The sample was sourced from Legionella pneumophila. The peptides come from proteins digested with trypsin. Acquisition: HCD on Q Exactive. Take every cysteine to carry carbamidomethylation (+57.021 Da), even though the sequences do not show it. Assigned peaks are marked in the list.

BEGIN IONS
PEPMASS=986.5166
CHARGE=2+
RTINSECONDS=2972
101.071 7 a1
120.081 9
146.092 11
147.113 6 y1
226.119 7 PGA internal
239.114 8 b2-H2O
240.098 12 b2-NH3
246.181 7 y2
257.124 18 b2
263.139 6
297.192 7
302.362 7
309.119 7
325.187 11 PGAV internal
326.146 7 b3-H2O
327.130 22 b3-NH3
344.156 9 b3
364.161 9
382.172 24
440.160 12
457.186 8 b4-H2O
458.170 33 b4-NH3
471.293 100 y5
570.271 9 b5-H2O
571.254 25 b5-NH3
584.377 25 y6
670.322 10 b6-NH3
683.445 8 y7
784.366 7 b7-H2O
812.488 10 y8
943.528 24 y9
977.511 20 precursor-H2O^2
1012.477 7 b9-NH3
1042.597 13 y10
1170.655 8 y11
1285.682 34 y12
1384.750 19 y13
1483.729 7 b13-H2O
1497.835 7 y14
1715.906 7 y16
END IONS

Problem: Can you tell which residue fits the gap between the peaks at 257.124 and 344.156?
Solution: The gap comes to 87.032. The residue that fits is serine (S), residue mass 87.032.

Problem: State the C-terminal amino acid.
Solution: Lysine (K)

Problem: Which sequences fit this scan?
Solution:
- QQSMLVDQVMEVLPGAVK - almost certain, 99%

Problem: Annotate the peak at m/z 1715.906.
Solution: The signal at m/z 1715.906 is annotated y16: the last 16 residues (SMLVDQVMEVLPGAVK), charge 1+.

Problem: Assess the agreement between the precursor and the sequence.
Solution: Theoretical m/z = 986.5157, thus error = +0.9 ppm.